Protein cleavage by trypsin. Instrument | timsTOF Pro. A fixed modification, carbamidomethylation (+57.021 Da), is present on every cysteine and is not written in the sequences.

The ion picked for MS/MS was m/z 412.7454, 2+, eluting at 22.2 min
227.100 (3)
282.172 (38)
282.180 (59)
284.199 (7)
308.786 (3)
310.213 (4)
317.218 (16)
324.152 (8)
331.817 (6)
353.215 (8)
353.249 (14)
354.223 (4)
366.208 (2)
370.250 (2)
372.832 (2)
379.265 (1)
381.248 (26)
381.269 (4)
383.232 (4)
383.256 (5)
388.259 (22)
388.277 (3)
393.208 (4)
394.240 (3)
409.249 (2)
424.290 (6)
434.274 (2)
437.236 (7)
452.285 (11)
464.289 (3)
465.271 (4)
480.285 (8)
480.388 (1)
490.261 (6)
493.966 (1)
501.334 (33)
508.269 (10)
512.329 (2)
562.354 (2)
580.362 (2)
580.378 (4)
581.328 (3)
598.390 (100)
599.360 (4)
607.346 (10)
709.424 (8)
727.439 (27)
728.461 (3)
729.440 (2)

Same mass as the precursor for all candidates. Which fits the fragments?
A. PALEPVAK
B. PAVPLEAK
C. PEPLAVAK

Chosen: C (PEPLAVAK). Matched ions (b and y): 5 for A, 2 for B and 10 for C.

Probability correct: 99%
Peak identities: y3+ +VAK 317.218, y4+ +A 388.259, y5+ +L 501.334, y6+ +P 598.390, y7+ +E 727.439, b2+ +PE 227.100, b3+ +P 324.152, b4+ +L 437.236, b5+ +A 508.269, b6+ +V 607.346, y7-H2O+ 709.424, b5-H2O+ 490.261, internal PLA 282.180, internal PLAV 381.248, internal PLAVA 452.285